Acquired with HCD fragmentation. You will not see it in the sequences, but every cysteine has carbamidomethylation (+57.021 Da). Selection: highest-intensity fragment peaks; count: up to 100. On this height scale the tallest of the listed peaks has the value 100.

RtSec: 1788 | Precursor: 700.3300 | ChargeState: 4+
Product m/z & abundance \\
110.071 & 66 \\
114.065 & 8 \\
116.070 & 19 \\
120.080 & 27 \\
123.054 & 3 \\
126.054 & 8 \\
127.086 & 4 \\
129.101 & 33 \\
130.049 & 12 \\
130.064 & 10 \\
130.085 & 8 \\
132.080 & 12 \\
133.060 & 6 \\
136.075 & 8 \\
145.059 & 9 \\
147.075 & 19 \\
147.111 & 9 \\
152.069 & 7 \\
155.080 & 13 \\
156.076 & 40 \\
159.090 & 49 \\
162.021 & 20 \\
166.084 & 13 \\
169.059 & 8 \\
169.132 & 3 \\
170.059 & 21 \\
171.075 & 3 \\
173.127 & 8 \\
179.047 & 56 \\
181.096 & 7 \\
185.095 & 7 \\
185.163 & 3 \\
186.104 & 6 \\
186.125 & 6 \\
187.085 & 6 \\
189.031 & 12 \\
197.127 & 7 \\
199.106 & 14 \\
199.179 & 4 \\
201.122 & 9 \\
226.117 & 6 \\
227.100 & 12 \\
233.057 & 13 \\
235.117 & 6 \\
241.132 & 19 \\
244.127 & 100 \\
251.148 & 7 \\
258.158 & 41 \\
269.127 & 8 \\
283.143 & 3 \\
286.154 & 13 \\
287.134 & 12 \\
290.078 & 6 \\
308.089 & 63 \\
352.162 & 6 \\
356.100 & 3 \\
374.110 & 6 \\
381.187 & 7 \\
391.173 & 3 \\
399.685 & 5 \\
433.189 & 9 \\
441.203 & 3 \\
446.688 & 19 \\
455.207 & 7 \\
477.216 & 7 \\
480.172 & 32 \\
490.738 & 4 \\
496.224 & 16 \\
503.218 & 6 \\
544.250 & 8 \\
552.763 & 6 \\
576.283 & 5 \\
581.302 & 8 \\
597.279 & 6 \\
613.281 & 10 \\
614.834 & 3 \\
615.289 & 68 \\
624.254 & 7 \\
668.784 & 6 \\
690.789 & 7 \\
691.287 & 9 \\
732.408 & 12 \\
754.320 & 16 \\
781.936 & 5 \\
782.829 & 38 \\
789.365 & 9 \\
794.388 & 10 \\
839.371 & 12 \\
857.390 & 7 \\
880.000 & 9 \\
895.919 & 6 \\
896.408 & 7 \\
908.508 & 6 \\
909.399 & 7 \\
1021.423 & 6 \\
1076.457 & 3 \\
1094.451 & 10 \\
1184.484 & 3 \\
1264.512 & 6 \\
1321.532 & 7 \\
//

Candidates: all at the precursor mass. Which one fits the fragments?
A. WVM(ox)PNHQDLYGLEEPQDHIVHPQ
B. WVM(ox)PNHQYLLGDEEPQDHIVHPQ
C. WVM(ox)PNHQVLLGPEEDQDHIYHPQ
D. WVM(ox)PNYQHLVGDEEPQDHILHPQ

WVM(ox)PNHQVLLGPEEDQDHIYHPQ, option C.

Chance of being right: 99%
Ion assignments:
mz,ion
110.071,immonium H
130.049,y1-NH3
136.075,immonium Y
147.075,y1
159.090,immonium W
226.117,y2-H2O
227.100,y2-NH3
244.127,y2
258.158,a2
286.154,b2
381.187,y3
391.173,b6 2+
433.189,b3
446.688,b7-NH3 2+
455.207,b7 2+
477.216,internal PNHQ
496.224,b8-NH3 2+
503.218,y12 3+
544.250,y4
552.763,b9-NH3 2+
576.283,internal PNHQV
754.320,y12 2+
782.829,y13 2+
789.365,y20 3+
794.388,y6
839.371,y14 2+
895.919,y15 2+
909.399,b7
1264.512,y10-NH3